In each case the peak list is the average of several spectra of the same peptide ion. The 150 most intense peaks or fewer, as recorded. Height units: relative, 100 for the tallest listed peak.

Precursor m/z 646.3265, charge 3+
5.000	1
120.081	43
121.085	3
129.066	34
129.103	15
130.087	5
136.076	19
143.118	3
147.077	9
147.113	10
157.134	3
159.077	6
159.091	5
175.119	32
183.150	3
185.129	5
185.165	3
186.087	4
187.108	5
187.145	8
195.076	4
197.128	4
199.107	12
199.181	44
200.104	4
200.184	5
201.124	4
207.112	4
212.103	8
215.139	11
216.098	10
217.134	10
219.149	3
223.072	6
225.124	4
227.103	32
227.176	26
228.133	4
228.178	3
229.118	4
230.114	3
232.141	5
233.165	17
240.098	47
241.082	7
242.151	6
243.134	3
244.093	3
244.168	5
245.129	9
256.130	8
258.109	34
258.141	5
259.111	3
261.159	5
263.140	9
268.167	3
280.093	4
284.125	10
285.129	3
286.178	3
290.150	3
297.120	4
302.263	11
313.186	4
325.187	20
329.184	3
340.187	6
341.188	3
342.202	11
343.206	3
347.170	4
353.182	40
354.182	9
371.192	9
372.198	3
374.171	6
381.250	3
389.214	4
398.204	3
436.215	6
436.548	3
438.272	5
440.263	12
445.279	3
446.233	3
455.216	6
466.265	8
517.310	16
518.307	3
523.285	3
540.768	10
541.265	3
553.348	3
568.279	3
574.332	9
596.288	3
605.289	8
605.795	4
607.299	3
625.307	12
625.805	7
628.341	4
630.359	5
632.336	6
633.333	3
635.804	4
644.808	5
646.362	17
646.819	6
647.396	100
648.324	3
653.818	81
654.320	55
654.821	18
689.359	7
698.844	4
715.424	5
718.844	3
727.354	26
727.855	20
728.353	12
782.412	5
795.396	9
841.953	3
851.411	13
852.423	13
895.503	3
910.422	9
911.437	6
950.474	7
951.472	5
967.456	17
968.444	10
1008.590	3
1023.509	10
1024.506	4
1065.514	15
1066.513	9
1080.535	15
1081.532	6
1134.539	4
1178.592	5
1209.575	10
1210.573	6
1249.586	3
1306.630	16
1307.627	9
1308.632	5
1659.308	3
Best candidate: EQIIFPEID(cam)YDKVDR (very likely)
Modified residues: carbamidomethylation on D9 | Chemical formula: C87H133N21O29 | Matched intensity: 56% | Bonds covered: 13 of 14 | From protein: Large ribosomal subunit protein uL5 (rplE, P62399) | Location: 134-148 | Protein's organism: Escherichia coli | Residues whose order the peaks leave open: E1-Q2
Explained peaks: 175.119 [y1 +R], 290.150 [y2 +D], 389.214 [y3 +V], 517.310 [y4 +K], 632.336 [y5 +D], 795.396 [y6 +Y], 398.204 [y6^2+], 967.456 [y7 +D(cam)], 1080.535 [y8 +I], 540.768 [y8^2+], 1209.575 [y9 +E], 605.289 [y9^2+], 1306.630 [y10 +P], 653.818 [y10^2+], 727.354 [y11^2+ +F], 258.109 [b2 +EQ], 371.192 [b3 +I], 596.288 [y9-H2O^2+], 718.844 [y11-NH3^2+], 240.098 [b2-H2O], 241.082 [b2-NH3], 353.182 [b3-H2O], 466.265 [b4-H2O], 230.114 [a2], 199.107 [PE-CO internal], 199.181 [II-CO internal], 215.139 [EI-CO internal], 217.134 [FP-CO internal], 225.124 [EI-H2O internal], 227.103 [PE internal], 227.176 [II internal], 233.165 [IF-CO internal], 242.151 [QI internal], 243.134 [EI internal], 245.129 [FP internal], 261.159 [IF internal], 340.187 [PEI internal], 374.171 [FPE internal], 120.081 [imm. F], 136.076 [imm. Y], 121.085 [imm. F isotope], 200.184 [II-CO internal isotope], 228.178 [II internal isotope], 259.111 [b2 isotope], 354.182 [b3-H2O isotope], 372.198 [b3 isotope], 518.307 [y4 isotope], 541.265 [y8^2+ isotope], 605.795 [y9^2+ isotope], 633.333 [y5 isotope], 654.320 [y10^2+ isotope], 654.821 [y10^2+ 2nd isotope], 727.855 [y11^2+ isotope], 728.353 [y11^2+ 2nd isotope], 968.444 [y7 isotope], 1081.532 [y8 isotope], 1210.573 [y9 isotope], 1307.627 [y10 isotope], 1308.632 [y10 2nd isotope]

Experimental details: The analysed material came from Escherichia coli. For these spectra the fragmentation method was HCD.